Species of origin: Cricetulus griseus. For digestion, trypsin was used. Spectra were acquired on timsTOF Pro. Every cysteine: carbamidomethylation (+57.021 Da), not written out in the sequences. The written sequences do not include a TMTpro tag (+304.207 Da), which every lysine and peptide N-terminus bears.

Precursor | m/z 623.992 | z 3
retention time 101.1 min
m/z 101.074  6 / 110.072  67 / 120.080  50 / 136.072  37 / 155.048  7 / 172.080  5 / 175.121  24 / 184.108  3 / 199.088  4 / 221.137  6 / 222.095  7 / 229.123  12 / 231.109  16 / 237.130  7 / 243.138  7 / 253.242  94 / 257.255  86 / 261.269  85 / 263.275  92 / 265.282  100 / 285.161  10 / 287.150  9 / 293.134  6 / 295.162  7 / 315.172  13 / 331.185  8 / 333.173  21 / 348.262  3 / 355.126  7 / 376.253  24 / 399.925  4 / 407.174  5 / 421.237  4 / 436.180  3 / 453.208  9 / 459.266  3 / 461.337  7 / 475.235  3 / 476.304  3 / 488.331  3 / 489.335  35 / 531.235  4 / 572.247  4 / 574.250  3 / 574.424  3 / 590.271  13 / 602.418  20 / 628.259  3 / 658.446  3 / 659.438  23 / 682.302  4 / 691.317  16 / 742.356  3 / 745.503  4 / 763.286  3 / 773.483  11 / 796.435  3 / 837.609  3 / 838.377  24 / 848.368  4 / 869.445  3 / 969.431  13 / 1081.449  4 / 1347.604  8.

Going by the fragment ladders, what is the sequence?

For the precursor at m/z 623.992 in charge state 3+, the neutral mass is 1868.954 Da.

y-ion series, C-terminus onward, starting at 19.018 (water plus a proton):
y1 175.121: +156.103 = R
y3 453.208: +278.087 = a gap that could be D + Y, or M + M(+15.99)
y4 590.271: +137.063 = H
y5 691.317: +101.046 = T
y6 838.377: +147.060 = F
y7 969.431: +131.054 = M
MH+ - last y ion: 900.53 = an unassigned stretch

We read the b series from the N-terminus, starting from a proton (1.007):
b1 376.253: +375.246 = A with the terminal +304.21
b2 489.335: +113.082 = L/I
b3 602.418: +113.083 = L/I
b4 659.438: +57.020 = G
b5 773.483: +114.045 = N

Given the precursor mass, the b ion at 773.483 and the y ion at 969.431 break bonds that are 128.05 apart: Q

Together the steps give ALLGNQMFTH(278.087 Da)R, with each open stretch written as its mass. Mass does not tell L from I, so L stands for either.

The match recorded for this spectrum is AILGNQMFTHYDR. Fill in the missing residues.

278.087 Da is YD, whose residues add up to 278.090.
Its calculated mass is 1868.953 Da, and the precursor gives 1868.954.

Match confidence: almost certain
Explained peaks:
| m/z | ion |
|---|---|
| 110.072 | Imm-H |
| 120.080 | Imm-F |
| 175.121 | y1 |
| 348.262 | a1 |
| 376.253 | b1 |
| 407.174 | int. QMF |
| 436.180 | y3-NH3 |
| 453.208 | y3 |
| 461.337 | a2 |
| 489.335 | b2 |
| 572.247 | y4-H2O |
| 574.424 | a3 |
| 590.271 | y4 |
| 602.418 | b3 |
| 659.438 | b4 |
| 682.302 | y11-H2O++ |
| 691.317 | y5 |
| 773.483 | b5 |
| 838.377 | y6 |
| 969.431 | y7 |